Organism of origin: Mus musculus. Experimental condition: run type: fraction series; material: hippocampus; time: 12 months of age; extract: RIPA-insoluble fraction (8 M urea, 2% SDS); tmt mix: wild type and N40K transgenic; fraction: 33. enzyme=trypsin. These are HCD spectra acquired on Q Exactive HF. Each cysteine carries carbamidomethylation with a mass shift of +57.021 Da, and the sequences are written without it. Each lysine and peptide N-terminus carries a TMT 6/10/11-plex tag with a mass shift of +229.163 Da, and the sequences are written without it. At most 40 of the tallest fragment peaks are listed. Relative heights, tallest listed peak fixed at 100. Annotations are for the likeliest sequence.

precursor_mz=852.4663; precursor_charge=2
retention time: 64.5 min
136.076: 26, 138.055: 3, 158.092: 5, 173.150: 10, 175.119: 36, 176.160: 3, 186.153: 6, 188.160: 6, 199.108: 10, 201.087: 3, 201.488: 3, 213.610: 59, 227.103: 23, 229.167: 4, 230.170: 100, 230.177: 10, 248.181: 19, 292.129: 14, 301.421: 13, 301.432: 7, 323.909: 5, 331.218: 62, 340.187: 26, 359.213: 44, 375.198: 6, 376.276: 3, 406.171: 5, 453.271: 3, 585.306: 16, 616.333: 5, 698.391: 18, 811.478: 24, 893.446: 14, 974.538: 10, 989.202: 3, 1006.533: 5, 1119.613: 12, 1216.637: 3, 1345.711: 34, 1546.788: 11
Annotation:
m/z 175.119: y1
m/z 375.198: y3
m/z 893.446: y7
m/z 1006.533: y8
m/z 1119.613: y9
m/z 1345.711: y11
m/z 359.213: b1
m/z 585.306: b3
m/z 698.391: b4
m/z 811.478: b5
m/z 974.538: b6
m/z 1216.637: b8
m/z 158.092: y1-17
m/z 331.218: a1
m/z 199.108: internal-PE-28
m/z 201.087: internal-AE
m/z 227.103: internal-PE
m/z 292.129: internal-YQ
m/z 340.187: internal-PEL
m/z 406.171: internal-YQN
m/z 453.271: internal-PELL
m/z 616.333: internal-PELLY
m/z 136.076: imm(Y)
m/z 230.170: intact tag
Rank 1: EPELLYQNIAER
Match confidence: high, 99%
Other candidates: none in contention
Modifications: only the fixed ones | Molecular formula: C73[13C]4H123N18[15N]O24 | Precursor error: +5.1 ppm | Intensity explained: 75% | Bonds covered: 8 of 11 | Source protein: SLIT and NTRK-like protein 2 (Slitrk2, Q810C0) | Protein positions: 752-763 | Organism: Mus musculus | Neutral mass: 1702.918 Da | Order taken from the database: P2-E3, Q7-N8, A10-E11